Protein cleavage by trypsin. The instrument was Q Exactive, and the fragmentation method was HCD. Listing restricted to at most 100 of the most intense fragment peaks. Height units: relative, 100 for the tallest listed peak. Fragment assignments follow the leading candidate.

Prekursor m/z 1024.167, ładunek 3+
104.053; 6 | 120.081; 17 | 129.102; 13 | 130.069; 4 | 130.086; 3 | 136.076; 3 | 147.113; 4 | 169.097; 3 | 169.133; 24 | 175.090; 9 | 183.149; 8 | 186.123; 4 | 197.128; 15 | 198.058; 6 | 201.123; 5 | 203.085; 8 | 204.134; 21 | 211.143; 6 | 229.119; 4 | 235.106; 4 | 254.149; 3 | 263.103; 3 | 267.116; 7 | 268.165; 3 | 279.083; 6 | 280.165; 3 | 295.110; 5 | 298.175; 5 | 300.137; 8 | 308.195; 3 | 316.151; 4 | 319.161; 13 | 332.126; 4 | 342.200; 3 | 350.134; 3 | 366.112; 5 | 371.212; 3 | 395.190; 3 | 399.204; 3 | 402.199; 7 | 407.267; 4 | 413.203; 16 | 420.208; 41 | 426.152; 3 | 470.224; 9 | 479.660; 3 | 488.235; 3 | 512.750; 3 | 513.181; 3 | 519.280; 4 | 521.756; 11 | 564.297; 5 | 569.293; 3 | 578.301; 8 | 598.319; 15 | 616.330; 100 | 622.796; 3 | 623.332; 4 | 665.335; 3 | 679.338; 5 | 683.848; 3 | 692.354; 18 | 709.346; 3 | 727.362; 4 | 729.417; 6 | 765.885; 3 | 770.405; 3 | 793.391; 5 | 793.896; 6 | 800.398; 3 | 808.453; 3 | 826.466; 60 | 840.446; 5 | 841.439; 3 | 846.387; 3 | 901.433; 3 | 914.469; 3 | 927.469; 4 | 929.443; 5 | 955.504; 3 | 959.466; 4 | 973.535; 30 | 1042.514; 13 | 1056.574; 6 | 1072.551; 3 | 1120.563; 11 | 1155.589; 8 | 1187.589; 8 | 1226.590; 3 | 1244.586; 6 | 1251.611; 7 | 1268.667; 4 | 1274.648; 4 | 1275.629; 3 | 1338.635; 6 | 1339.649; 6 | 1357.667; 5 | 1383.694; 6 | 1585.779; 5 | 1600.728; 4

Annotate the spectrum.
147.113 y1; 204.134 y2; 319.161 y3; 420.208 y4; 519.280 y5; 616.330 y6; 729.417 y7; 826.466 y8; 973.535 y9; 1120.563 y10; 1251.611 y11; 1338.635 y12; 1600.728 y14; 203.085 b2; 300.137 b3; 399.204 b4; 800.398 b8; 929.443 b9; 1042.514 b10; 1244.586 b12; 622.796 b12(2+); 1357.667 b13; 679.338 b13(2+); 1585.779 b15; 793.391 b15(2+); 129.102 y1-H2O; 130.086 y1-NH3; 186.123 y2-H2O; 402.199 y4-H2O; 598.319 y6-H2O; 808.453 y8-H2O; 1056.574 y10-CH4SO; 1274.648 y12-CH4SO; 1339.649 b13-H2O; 727.362 b14-NH3(2+); 901.433 b17-H2O(2+); 175.090 a2; 371.212 a4; 169.097 int(AP); 169.133 int(PV-CO); 183.149 int(PL-CO); 197.128 int(PV); 201.123 int(LS); 211.143 int(PL); 229.119 int(DL); 235.106 int(FS); 254.149 int(PVG); 263.103 int(DF); 267.116 int(M[+15.9949]F-CO); 268.165 int(APV); 279.083 int(MM[+15.9949]); 280.165 int(PVT-H2O); 295.110 int(M[+15.9949]F); 298.175 int(PVT); 308.195 int(PLP); 316.151 int(LSD); 332.126 int(DFS-H2O); 342.200 int(DLL); 350.134 int(DFS); 366.112 int(SMM[+15.9949]); 407.267 int(PLPV); 413.203 int(PVTN[+0.9840]); 426.152 int(MM[+15.9949]F); 470.224 int(PVGTD); 513.181 int(FSMM[+15.9949]); 104.053 imm. M; 120.081 imm. F; 793.896 b15(2+) isotope

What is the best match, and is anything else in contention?
MAPVGTDKELSDLLDFSMM[+15.9949]FPLPVTN[+0.9840]GK
Match confidence: 0.90
Other contenders: MAPVGTDKELSDLLDFSM[+15.9949]MFPLPVTN[+0.9840]GK, 0.05

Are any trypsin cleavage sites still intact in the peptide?
Yes: after K8 (1 in all).